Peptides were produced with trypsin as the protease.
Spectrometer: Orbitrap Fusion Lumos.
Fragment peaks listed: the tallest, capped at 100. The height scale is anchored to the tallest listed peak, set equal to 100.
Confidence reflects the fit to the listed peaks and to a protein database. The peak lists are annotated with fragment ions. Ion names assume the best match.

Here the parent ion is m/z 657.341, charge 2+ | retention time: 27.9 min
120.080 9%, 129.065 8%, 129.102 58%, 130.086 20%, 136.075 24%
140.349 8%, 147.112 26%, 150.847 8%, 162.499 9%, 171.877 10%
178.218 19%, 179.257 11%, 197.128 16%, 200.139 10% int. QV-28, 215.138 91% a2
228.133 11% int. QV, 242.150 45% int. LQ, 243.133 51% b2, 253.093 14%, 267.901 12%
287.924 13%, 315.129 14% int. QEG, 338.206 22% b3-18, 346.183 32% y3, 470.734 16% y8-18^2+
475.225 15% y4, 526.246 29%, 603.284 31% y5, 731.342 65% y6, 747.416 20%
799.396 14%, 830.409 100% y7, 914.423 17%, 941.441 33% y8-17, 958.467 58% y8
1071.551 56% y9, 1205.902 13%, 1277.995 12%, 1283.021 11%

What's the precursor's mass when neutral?
The m/z less the proton mass (1.00728), all multiplied by 2, is 1312.667 Da.

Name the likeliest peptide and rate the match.
EILQVQQEGNR 0.99